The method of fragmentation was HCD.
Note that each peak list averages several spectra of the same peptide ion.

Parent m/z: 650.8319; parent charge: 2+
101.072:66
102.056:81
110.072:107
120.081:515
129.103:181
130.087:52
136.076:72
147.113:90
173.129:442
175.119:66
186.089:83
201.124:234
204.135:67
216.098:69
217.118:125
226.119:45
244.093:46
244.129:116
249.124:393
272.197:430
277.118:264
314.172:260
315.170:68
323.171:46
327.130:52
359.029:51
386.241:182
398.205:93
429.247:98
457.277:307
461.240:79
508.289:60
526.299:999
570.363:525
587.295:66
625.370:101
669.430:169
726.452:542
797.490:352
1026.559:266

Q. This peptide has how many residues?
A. Number of residues: 12.

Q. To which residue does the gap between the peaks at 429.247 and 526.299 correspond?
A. Delta = 97.052; match: proline (P) (residue mass 97.053).

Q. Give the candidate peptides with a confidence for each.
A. SLENTMVPPQGK (99%)

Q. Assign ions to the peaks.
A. 101.072 (immonium Q), 102.056 (immonium E), 129.103 (y1-H2O), 130.087 (y1-NH3), 147.113 (y1), 173.129 (a2), 201.124 (b2), 204.135 (y2), 315.170 (y3-NH3), 323.171 (PPQ internal), 429.247 (y4), 526.299 (y5), 625.370 (y6)

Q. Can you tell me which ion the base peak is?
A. m/z 526.299 is assigned as y5, that is, the last 5 residues (PPQGK), charge 1+.